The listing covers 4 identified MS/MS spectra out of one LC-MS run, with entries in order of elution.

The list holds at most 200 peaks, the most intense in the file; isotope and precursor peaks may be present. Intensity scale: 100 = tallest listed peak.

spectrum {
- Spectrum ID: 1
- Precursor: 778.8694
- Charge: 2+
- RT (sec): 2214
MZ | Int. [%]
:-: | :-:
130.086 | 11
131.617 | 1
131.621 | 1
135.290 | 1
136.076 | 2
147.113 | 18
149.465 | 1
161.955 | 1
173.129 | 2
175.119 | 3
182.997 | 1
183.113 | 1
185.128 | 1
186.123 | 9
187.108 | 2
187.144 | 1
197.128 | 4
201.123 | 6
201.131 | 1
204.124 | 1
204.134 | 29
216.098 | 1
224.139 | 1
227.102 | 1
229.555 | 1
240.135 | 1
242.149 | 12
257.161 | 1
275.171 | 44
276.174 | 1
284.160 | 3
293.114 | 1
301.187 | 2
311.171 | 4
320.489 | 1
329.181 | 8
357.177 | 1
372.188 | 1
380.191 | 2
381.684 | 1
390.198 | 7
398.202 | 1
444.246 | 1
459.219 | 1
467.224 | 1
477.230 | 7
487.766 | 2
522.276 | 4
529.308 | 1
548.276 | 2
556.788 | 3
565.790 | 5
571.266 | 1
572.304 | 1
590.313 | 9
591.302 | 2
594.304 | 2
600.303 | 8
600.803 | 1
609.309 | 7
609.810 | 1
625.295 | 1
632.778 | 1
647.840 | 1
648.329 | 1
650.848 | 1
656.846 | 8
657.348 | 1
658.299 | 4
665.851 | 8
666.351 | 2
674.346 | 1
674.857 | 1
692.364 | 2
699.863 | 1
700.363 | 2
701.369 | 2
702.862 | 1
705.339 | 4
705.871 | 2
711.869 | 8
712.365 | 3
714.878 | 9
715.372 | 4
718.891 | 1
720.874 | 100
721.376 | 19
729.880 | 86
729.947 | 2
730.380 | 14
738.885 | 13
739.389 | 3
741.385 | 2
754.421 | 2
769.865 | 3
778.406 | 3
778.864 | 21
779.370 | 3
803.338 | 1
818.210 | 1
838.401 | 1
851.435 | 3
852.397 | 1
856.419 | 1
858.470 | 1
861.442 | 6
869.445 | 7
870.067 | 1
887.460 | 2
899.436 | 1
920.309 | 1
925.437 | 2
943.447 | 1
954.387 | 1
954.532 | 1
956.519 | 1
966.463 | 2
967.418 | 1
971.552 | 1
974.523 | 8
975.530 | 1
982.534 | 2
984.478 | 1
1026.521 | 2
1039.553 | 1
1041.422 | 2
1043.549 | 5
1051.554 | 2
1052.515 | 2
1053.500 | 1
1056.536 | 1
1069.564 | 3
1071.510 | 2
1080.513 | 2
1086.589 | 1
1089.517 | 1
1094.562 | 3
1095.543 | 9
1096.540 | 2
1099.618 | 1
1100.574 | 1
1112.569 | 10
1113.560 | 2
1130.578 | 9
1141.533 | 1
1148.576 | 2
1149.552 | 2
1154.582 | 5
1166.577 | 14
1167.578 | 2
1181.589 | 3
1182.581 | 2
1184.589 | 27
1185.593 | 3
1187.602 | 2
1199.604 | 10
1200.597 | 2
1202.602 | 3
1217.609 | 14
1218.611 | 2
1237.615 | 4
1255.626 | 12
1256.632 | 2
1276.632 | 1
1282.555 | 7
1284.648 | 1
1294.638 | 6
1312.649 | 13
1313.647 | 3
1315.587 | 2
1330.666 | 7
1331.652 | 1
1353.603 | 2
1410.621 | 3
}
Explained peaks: 130.086 y1-NH3 | 147.113 y1 | 173.129 int. LS-CO | 183.113 int. LS-H2O | 185.128 int. AL | 186.123 y2-H2O | 187.108 y2-NH3 | 201.123 int. LS | 204.134 y2 | 224.139 b3-H2O | 242.149 b3 | 257.161 y3-H2O | 275.171 y3 | 276.174 y3 iso1 | 301.187 a4 | 311.171 b4-H2O | 329.181 b4 | 372.188 y4-H2O | 390.198 y4 | 398.202 b5-H2O | 459.219 y5-H2O | 477.230 y5 | 487.766 y9++ | 522.276 y10-H3PO4++ | 565.790 y11-H3PO4++ | 571.266 y10++ | 572.304 y6-H2O | 590.313 y6 | 609.309 y12-H3PO4++ | 609.810 y12-H3PO4++ iso1 | 632.778 b12-H2O++ | 658.299 y12++ | 665.851 y13-H3PO4++ | 666.351 y13-H3PO4++ iso1 | 705.339 y7 | 729.880 precursor-H3PO4++ | 730.380 precursor-H3PO4++ iso1 | 754.421 b8-H3PO4 | 769.865 precursor-H2O++ | 778.864 precursor++ | 779.370 precursor++ iso1 | 852.397 b8 | 861.442 y8 | 869.445 b9-H3PO4 | 956.519 y9-H2O | 967.418 b9 | 974.523 y9 | 975.530 y9 iso1 | 982.534 b10-H3PO4 | 1043.549 y10-H3PO4 | 1052.515 a10 | 1069.564 b11-H3PO4 | 1080.513 b10 | 1130.578 y11-H3PO4 | 1141.533 y10 | 1184.589 b12-H3PO4 | 1185.593 b12-H3PO4 iso1 | 1217.609 y12-H3PO4 | 1218.611 y12-H3PO4 iso1 | 1255.626 b13-H3PO4 | 1256.632 b13-H3PO4 iso1 | 1282.555 b12 | 1312.649 b14-H3PO4 | 1313.647 b14-H3PO4 iso1 | 1315.587 y12 | 1353.603 b13 | 1410.621 b14
Best match: GALSSS[+79.9663]LRDLSDAGK (almost certain, 99%)
Monoisotopic mass: 1555.7243 Da
Error: -0.0 ppm
Cleavages seen: 12 of 14
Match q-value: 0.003
Protein: IQ motif and SEC7 domain-containing protein 2 (Iqsec2, Q5DU25)
Species: Mus musculus
Measured neutral mass: 1555.724 Da

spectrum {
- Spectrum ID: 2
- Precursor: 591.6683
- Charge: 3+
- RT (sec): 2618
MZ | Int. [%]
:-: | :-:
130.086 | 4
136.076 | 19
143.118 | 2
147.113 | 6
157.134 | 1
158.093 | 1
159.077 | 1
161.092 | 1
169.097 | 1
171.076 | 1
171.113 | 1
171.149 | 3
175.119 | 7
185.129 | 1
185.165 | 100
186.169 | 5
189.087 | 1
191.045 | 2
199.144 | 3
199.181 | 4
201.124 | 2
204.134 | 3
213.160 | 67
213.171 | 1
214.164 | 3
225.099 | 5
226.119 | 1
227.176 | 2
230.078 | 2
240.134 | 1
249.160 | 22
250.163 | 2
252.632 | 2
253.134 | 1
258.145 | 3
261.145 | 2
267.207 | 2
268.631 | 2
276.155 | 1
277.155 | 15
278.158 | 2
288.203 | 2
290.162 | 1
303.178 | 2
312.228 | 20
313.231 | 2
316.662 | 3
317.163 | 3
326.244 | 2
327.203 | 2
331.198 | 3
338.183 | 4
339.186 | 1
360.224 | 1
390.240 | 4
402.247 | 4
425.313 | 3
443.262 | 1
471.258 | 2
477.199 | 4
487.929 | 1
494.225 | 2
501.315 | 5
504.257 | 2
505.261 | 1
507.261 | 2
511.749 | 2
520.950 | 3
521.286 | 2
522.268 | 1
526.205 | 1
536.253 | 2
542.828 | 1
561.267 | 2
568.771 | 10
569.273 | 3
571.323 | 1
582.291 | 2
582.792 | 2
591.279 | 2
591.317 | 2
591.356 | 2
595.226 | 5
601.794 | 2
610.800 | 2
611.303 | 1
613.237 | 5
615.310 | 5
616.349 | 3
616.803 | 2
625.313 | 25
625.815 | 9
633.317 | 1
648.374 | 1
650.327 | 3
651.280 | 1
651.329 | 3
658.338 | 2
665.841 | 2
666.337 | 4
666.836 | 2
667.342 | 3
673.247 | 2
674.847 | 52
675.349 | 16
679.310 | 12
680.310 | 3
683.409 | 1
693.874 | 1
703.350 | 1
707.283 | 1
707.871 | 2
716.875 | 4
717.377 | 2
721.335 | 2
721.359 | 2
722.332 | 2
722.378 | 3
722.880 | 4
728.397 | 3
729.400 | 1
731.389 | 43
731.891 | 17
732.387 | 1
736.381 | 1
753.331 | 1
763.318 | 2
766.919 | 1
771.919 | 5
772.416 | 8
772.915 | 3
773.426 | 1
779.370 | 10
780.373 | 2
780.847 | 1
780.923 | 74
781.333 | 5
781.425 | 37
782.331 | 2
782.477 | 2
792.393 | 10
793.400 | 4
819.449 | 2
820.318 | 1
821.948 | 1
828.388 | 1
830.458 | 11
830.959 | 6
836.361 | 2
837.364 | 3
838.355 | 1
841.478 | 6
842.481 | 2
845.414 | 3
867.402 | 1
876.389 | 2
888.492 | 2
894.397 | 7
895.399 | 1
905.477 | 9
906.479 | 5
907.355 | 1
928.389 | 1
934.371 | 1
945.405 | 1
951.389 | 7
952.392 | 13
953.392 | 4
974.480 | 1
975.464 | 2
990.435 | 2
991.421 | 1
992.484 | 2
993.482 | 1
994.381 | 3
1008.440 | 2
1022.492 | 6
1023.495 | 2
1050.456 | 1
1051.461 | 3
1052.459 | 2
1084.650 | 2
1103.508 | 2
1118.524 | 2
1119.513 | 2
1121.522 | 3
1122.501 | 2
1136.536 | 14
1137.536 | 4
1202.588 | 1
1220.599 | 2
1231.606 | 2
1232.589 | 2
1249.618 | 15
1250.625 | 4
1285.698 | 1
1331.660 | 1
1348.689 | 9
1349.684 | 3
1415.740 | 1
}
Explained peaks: 130.086 y1-NH3 | 147.113 y1 | 171.149 int. VV-CO | 185.165 a2 | 186.169 a2 iso1 | 199.144 int. VV | 213.160 b2 | 214.164 b2 iso1 | 258.145 y2-H2O | 276.155 y2 | 312.228 b3 | 313.231 b3 iso1 | 326.244 int. IVL | 327.203 int. VLN | 425.313 b4 | 471.258 int. LNKD | 477.199 y3-NH3 | 487.929 y11+++ | 494.225 y3 | 511.749 y7++ | 520.950 y12+++ | 521.286 y12+++ iso1 | 568.771 y8++ | 569.273 y8++ iso1 | 616.803 y9-NH3++ | 625.313 y9++ | 625.815 y9++ iso1 | 665.841 y10-H2O++ | 666.337 y10-NH3++ | 666.836 y10-NH3++ iso1 | 667.342 y10-NH3++ iso2 | 674.847 y10++ | 675.349 y10++ iso1 | 722.378 y11-H2O++ | 722.880 y11-NH3++ | 731.389 y11++ | 731.891 y11++ iso1 | 732.387 y11++ iso2 | 771.919 y12-H2O++ | 772.416 y12-NH3++ | 772.915 y12-NH3++ iso1 | 779.370 y5 | 780.373 y5 iso1 | 780.923 y12++ | 781.425 y12++ iso1 | 821.948 y13-NH3++ | 830.458 y13++ | 830.959 y13++ iso1 | 876.389 y6-H2O | 894.397 y6 | 895.399 y6 iso1 | 1022.492 y7 | 1023.495 y7 iso1 | 1118.524 y8-H2O | 1119.513 y8-NH3 | 1136.536 y8 | 1137.536 y8 iso1 | 1231.606 y9-H2O | 1232.589 y9-NH3 | 1249.618 y9 | 1250.625 y9 iso1 | 1331.660 y10-NH3 | 1348.689 y10 | 1349.684 y10 iso1
Best match: LVVIVLNKDREW[+31.9898]EK (highly likely, 90%)
Monoisotopic mass: 1771.9832 Da
Error: -0.1 ppm
Cleavages seen: 12 of 13
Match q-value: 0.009
Protein: Glutamate receptor ionotropic, NMDA 2A (Grin2a, P35436)
Species: Mus musculus
Measured neutral mass: 1771.983 Da

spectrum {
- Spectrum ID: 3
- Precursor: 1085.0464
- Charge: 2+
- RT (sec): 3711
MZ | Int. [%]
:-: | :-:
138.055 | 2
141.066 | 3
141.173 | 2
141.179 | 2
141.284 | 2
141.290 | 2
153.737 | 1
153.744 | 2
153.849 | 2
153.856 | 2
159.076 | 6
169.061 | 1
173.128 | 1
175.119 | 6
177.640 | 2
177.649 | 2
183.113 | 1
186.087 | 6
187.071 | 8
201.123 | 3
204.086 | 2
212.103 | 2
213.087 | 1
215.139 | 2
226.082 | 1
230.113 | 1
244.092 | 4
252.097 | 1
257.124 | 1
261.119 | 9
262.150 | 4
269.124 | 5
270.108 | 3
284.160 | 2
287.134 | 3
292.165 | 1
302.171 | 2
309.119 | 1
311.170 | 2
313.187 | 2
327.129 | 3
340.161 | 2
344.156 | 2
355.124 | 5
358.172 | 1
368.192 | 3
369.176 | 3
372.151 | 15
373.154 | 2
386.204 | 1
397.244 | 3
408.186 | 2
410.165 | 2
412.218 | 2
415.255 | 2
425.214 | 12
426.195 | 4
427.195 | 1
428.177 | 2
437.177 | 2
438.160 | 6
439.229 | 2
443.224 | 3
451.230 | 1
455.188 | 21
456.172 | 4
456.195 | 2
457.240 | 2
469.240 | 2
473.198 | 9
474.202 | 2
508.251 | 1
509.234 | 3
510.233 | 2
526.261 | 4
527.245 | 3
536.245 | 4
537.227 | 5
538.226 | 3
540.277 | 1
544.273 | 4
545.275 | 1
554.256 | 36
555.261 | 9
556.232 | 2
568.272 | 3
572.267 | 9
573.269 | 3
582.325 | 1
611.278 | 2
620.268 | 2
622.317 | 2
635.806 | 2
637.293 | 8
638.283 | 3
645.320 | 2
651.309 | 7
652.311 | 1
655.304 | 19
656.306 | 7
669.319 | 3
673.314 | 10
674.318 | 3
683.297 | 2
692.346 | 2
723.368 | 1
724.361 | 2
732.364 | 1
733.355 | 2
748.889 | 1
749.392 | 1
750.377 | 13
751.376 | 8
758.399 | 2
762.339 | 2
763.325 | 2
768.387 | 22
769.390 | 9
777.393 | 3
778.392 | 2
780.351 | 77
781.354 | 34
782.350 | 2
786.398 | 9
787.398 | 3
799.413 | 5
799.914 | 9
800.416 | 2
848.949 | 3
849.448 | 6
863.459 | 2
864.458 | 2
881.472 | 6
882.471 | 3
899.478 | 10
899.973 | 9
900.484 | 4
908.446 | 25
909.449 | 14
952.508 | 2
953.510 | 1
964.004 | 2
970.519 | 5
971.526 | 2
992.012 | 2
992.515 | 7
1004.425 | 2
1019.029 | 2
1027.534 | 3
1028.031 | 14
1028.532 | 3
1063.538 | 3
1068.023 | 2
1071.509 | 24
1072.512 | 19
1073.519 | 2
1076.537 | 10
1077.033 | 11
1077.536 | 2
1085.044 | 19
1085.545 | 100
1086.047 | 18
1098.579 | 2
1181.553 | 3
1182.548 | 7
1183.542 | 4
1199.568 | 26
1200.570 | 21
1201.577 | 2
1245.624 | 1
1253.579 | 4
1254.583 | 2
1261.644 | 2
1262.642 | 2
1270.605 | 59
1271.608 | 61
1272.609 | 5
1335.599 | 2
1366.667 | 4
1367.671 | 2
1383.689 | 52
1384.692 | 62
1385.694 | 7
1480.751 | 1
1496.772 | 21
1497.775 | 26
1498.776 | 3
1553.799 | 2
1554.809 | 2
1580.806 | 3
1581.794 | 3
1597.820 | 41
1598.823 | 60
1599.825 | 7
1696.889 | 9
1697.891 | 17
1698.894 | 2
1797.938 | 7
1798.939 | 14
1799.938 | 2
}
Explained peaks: 159.076 a2 | 169.061 b2-H2O | 173.128 int. TV-CO | 175.119 y1 | 183.113 int. TV-H2O | 186.087 int. GQ | 187.071 b2 | 201.123 int. TV | 212.103 int. QT-H2O | 215.139 int. TI | 226.082 b3-H2O | 230.113 int. QT | 244.092 b3 | 257.124 int. AGQ | 262.150 y2 | 269.124 int. GQT-H2O | 284.160 int. TVT-H2O | 287.134 int. GQT | 292.165 int. YK | 302.171 int. TVT | 313.187 int. IAQ | 344.156 a4 | 355.124 b4-NH3 | 358.172 int. AGQT | 372.151 b4 | 373.154 b4 iso1 | 386.204 int. GQTV | 408.186 y3-NH3 | 415.255 int. TVTI | 425.214 y3 | 455.188 b5-H2O | 456.172 b5-NH3 | 456.195 b5-H2O iso1 | 473.198 b5 | 474.202 b5 iso1 | 536.245 y4-H2O | 537.227 y4-NH3 | 538.226 y4-NH3 iso1 | 544.273 a6 | 545.275 a6 iso1 | 554.256 y4 | 555.261 y4 iso1 | 572.267 b6 | 573.269 b6 iso1 | 635.806 y10++ | 645.320 a7 | 655.304 b7-H2O | 656.306 b7-H2O iso1 | 673.314 b7 | 674.318 b7 iso1 | 683.297 y5 | 692.346 y11++ | 748.889 y12++ | 749.392 y12++ iso1 | 758.399 a8 | 762.339 y6-H2O | 763.325 y6-NH3 | 768.387 b8-H2O | 769.390 b8-H2O iso1 | 780.351 y6 | 781.354 y6 iso1 | 782.350 y6 iso2 | 786.398 b8 | 787.398 b8 iso1 | 799.413 y13++ | 799.914 y13++ iso1 | 800.416 y13++ iso2 | 848.949 y14++ | 849.448 y14++ iso1 | 881.472 b9-H2O | 882.471 b9-H2O iso1 | 899.478 b9 | 900.484 b9 iso1 | 908.446 y7 | 909.449 y7 iso1 | 952.508 b10-H2O | 953.510 b10-H2O iso1 | 970.519 b10 | 971.526 b10 iso1 | 992.012 y17++ | 1027.534 y18++ | 1071.509 y8 | 1072.512 y8 iso1 | 1073.519 y8 iso2 | 1076.537 precursor-NH3++ | 1077.033 precursor-NH3++ iso1 | 1077.536 precursor-NH3++ iso2 | 1085.044 precursor++ | 1098.579 b11 | 1181.553 y9-H2O | 1182.548 y9-NH3 | 1183.542 y9-NH3 iso1 | 1199.568 y9 | 1200.570 y9 iso1 | 1201.577 y9 iso2 | 1253.579 y10-NH3 | 1254.583 y10-NH3 iso1 | 1261.644 b12 | 1262.642 b12 iso1 | 1270.605 y10 | 1271.608 y10 iso1 | 1272.609 y10 iso2 | 1366.667 y11-NH3 | 1367.671 y11-NH3 iso1 | 1383.689 y11 | 1384.692 y11 iso1 | 1385.694 y11 iso2 | 1496.772 y12 | 1497.775 y12 iso1 | 1498.776 y12 iso2 | 1580.806 y13-NH3 | 1597.820 y13 | 1598.823 y13 iso1 | 1599.825 y13 iso2 | 1696.889 y14 | 1697.891 y14 iso1 | 1698.894 y14 iso2 | 1797.938 y15 | 1798.939 y15 iso1 | 1799.938 y15 iso2
Best match: N[+0.9840]AGQTVTIIAQYKPEEYSR (highly likely, 95%)
Monoisotopic mass: 2168.0750 Da
Error: +1.5 ppm
Cleavages seen: 18 of 18
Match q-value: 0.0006
Protein: Disks large homolog 4 (Dlg4, Q62108)
Species: Mus musculus
Measured neutral mass: 2168.078 Da

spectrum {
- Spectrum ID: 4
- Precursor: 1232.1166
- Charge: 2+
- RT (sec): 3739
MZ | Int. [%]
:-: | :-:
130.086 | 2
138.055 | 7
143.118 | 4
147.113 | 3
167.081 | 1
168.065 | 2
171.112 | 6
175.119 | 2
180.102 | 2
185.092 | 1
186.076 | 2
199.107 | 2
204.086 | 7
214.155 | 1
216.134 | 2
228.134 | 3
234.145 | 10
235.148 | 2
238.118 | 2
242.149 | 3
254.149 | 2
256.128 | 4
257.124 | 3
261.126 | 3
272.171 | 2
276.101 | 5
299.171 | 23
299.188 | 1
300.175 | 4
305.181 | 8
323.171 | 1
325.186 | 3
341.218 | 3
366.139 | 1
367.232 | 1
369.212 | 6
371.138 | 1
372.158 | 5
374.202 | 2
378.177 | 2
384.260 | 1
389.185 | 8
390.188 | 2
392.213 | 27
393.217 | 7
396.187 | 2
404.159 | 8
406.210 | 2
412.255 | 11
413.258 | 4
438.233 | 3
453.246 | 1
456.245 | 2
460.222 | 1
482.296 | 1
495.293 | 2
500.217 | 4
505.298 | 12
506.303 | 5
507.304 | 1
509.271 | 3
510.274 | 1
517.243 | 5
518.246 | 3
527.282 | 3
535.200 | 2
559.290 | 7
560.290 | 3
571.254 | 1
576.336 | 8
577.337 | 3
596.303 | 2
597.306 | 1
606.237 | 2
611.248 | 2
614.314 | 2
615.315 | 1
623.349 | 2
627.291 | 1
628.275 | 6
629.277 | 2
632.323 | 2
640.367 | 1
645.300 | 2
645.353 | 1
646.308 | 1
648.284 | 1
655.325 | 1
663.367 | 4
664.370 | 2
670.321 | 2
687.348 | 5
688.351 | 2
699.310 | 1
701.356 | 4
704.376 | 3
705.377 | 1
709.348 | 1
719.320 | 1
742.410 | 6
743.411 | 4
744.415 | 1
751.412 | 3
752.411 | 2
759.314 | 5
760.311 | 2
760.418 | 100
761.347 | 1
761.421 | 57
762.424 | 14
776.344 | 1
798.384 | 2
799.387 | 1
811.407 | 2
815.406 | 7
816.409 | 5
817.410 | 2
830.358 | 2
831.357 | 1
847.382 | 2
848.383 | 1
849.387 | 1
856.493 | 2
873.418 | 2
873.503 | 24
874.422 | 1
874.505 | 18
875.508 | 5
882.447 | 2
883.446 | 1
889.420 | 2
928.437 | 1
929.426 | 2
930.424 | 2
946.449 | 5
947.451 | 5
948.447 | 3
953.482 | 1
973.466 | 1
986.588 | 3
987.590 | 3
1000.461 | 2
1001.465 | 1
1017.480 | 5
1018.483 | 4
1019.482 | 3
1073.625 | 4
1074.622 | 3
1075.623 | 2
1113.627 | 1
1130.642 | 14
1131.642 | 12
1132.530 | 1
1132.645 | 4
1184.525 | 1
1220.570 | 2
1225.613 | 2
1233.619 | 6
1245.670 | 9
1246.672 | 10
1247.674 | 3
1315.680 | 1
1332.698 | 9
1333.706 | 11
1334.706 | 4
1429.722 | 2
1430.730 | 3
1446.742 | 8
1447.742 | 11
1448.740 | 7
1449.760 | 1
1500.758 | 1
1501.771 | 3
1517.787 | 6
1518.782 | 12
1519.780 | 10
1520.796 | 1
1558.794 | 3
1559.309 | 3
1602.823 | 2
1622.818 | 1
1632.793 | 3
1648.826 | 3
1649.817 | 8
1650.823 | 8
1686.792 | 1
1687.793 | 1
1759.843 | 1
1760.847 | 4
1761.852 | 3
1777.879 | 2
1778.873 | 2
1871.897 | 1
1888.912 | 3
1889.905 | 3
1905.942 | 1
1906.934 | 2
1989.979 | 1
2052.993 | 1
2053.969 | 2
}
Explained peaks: 130.086 y1-NH3 | 143.118 a2 | 147.113 y1 | 167.081 int. PS-H2O | 171.112 b2 | 185.092 int. PS | 214.155 int. QL-CO | 216.134 y2-H2O | 228.134 int. VQ | 234.145 y2 | 235.148 y2 iso1 | 238.118 int. PSA-H2O | 242.149 int. QL | 256.128 int. PSA | 257.124 int. QQ | 261.126 int. LM[+15.9949] | 276.101 int. M[+15.9949]Q | 299.171 b3 | 300.175 b3 iso1 | 305.181 y3 | 341.218 int. VQL | 369.212 int. LPSA | 374.202 y4-H2O | 384.260 a4 | 389.185 int. QLM[+15.9949] | 390.188 int. QLM[+15.9949] iso1 | 392.213 y4 | 393.217 y4 iso1 | 404.159 int. M[+15.9949]QQ | 412.255 b4 | 413.258 b4 iso1 | 456.245 int. PSALS | 495.293 b5-CH4SO | 505.298 y5 | 506.303 y5 iso1 | 507.304 y5 iso2 | 517.243 int. QLM[+15.9949]Q | 518.246 int. QLM[+15.9949]Q iso1 | 527.282 int. PSALSA | 535.200 int. M[+15.9949]QQM | 559.290 b5 | 560.290 b5 iso1 | 576.336 y6 | 577.337 y6 iso1 | 623.349 b6-CH4SO | 645.353 y7-H2O | 663.367 y7 | 664.370 y7 iso1 | 670.321 b6-NH3 | 687.348 b6 | 688.351 b6 iso1 | 742.410 y8-H2O | 743.411 y8-H2O iso1 | 744.415 y8-H2O iso2 | 751.412 b7-CH4SO | 752.411 b7-CH4SO iso1 | 760.418 y8 | 761.421 y8 iso1 | 762.424 y8 iso2 | 798.384 b7-NH3 | 799.387 b7-NH3 iso1 | 815.406 b7 | 816.409 b7 iso1 | 817.410 b7 iso2 | 873.503 y9 | 874.505 y9 iso1 | 875.508 y9 iso2 | 882.447 b8-CH4SO | 883.446 b8-CH4SO iso1 | 928.437 b8-H2O | 929.426 b8-NH3 | 930.424 b8-NH3 iso1 | 946.449 b8 | 947.451 b8 iso1 | 948.447 b8 iso2 | 953.482 b9-CH4SO | 986.588 y10 | 987.590 y10 iso1 | 1000.461 b9-NH3 | 1001.465 b9-NH3 iso1 | 1017.480 b9 | 1018.483 b9 iso1 | 1019.482 b9 iso2 | 1073.625 y11 | 1074.622 y11 iso1 | 1075.623 y11 iso2 | 1130.642 y12 | 1131.642 y12 iso1 | 1132.645 y12 iso2 | 1245.670 y13 | 1246.672 y13 iso1 | 1247.674 y13 iso2 | 1315.680 y14-NH3 | 1332.698 y14 | 1333.706 y14 iso1 | 1334.706 y14 iso2 | 1429.722 y15-NH3 | 1430.730 y15-NH3 iso1 | 1446.742 y15 | 1447.742 y15 iso1 | 1448.740 y15 iso2 | 1500.758 y16-NH3 | 1517.787 y16 | 1648.826 y17 | 1686.792 b16-NH3 | 1687.793 b16-NH3 iso1 | 1759.843 y18-NH3
Best match: AVQLM[+15.9949]QQMANSN[+0.9840]GSILPSALSASK (almost certain, 99%)
Monoisotopic mass: 2462.2145 Da
Error: +1.7 ppm
Cleavages seen: 22 of 23
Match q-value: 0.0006
Protein: BAR/IMD domain-containing adapter protein 2 (Baiap2, Q8BKX1)
Species: Mus musculus
Measured neutral mass: 2462.219 Da

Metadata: The sample was sourced from Mus musculus. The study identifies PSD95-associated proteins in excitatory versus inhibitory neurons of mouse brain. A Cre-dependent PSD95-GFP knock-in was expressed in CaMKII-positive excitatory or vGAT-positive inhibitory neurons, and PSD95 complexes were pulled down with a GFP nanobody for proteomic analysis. GFP nanobody immunoisolation; DTT reduction, IAA alkylation, TCA/acetone precipitation, trypsin/LysC digestion, HLB desalting; 20% of peptides analysed by nano-LC-MS/MS on a Q Exactive Plus with an 85 min gradient. Recorded for this sample: genotype: PSD95-GFP knock-in, Cre in CaMKII excitatory neurons; neuron type: excitatory; extract: GFP nanobody pull-down of PSD95 complexes. Protein digestion was performed with trypsin. Precursor fragmentation: HCD.